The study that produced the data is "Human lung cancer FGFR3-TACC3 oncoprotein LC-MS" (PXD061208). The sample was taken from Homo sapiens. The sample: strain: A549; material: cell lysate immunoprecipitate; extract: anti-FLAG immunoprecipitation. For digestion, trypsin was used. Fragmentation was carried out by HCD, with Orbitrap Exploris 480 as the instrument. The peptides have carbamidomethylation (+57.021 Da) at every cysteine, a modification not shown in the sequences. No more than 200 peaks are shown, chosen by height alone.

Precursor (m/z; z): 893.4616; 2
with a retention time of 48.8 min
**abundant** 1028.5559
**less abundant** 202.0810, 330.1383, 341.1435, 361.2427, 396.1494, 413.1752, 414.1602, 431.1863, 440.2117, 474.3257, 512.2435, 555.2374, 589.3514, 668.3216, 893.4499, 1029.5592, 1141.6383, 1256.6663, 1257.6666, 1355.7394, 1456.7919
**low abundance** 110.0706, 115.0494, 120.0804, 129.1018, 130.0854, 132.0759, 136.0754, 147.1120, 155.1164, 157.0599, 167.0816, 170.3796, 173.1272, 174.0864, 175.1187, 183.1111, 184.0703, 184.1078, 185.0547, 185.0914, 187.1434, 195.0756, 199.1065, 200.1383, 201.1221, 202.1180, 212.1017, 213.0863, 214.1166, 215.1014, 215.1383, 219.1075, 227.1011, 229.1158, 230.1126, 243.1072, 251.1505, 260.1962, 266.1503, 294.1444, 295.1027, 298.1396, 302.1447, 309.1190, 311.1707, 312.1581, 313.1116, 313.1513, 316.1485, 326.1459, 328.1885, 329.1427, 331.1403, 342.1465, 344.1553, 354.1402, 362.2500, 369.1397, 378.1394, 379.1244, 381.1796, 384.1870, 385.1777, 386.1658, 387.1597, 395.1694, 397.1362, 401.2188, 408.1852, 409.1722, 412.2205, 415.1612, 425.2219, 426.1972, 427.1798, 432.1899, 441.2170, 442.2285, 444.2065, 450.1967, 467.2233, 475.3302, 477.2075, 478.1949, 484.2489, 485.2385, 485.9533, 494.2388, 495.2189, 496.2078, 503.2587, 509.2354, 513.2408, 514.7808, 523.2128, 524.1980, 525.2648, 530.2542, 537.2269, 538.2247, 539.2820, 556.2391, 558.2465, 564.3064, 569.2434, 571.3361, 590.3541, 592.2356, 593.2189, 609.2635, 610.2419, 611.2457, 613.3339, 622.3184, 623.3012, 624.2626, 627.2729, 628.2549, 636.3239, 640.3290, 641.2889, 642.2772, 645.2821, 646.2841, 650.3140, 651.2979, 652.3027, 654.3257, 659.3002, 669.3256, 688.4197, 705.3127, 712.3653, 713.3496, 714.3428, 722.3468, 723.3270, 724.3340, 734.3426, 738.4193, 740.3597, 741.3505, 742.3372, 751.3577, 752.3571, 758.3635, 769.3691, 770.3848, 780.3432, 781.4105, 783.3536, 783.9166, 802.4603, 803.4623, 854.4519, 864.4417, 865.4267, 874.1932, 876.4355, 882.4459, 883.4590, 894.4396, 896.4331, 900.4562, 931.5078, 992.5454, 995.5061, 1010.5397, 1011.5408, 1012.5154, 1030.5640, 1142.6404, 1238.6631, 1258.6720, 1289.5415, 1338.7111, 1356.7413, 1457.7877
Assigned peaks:
* 147.1120 = y1
* 260.1962 = y2
* 361.2427 = y3
* 474.3257 = y4
* 589.3514 = y5
* 688.4197 = y6
* 802.4603 = y7
* 931.5078 = y8
* 1028.5559 = y9
* 514.7808 = y9^2+
* 1141.6383 = y10
* 1256.6663 = y11
* 1355.7394 = y12
* 1456.7919 = y13
* 202.0810 = b2
* 330.1383 = b3
* 431.1863 = b4
* 530.2542 = b5
* 645.2821 = b6
* 758.3635 = b7
* 129.1018 = y1-H2O
* 130.0854 = y1-NH3
* 571.3361 = y5-H2O
* 1010.5397 = y9-H2O
* 1238.6631 = y11-H2O
* 1338.7111 = y12-NH3
* 783.9166 = y14-H2O^2+
* 184.0703 = b2-H2O
* 185.0547 = b2-NH3
* 313.1116 = b3-NH3
* 413.1752 = b4-H2O
* 414.1602 = b4-NH3
* 512.2435 = b5-H2O
* 627.2729 = b6-H2O
* 628.2549 = b6-NH3
* 740.3597 = b7-H2O
* 174.0864 = a2
* 302.1447 = a3
* 173.1272 = internal TV-CO
* 183.1111 = internal TV-H2O
* 187.1434 = internal IT-CO
* 199.1065 = internal PE-CO
* 201.1221 = internal TV
* 202.1180 = internal QT-CO
* 212.1017 = internal QT-H2O
* 214.1166 = internal NV
* 215.1014 = internal VD
* 215.1383 = internal IT
* 227.1011 = internal PE
* 229.1158 = internal DI
* 230.1126 = internal QT
* 243.1072 = internal NQ
* 298.1396 = internal TVD-H2O
* 316.1485 = internal TVD
* 326.1459 = internal NQT-H2O
* 329.1427 = internal NVD
* 341.1435 = internal PEN
* 344.1553 = internal NQT
* 440.2117 = internal PENV
* 442.2285 = internal NVDI
* 444.2065 = internal QTVD
* 555.2374 = internal PENVD
* 668.3216 = internal PENVDI
* 331.1403 = b3 13C
* 342.1465 = internal PEN 13C
* 362.2500 = y3 13C
* 415.1612 = b4-NH3 13C
* 432.1899 = b4 13C
* 441.2170 = internal PENV 13C
* 475.3302 = y4 13C
* 556.2391 = internal PENVD 13C
* 590.3541 = y5 13C
* 646.2841 = b6 13C
* 669.3256 = internal PENVDI 13C
* 803.4623 = y7 13C
* 1011.5408 = y9-H2O 13C
* 1029.5592 = y9 13C
* 1030.5640 = y9 13C2
* 1142.6404 = y10 13C
* 1257.6666 = y11 13C
* 1258.6720 = y11 13C2
* 1356.7413 = y12 13C
* 1457.7877 = y13 13C
First choice: SNQTVDIPENVDITLK
Confidence in the match: 99%
Modifications: none | Calculated mass: 1784.9156 Da | Matched intensity: 69% | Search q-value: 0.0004 | Species: Homo sapiens | Specificity: one end was not made by the enzyme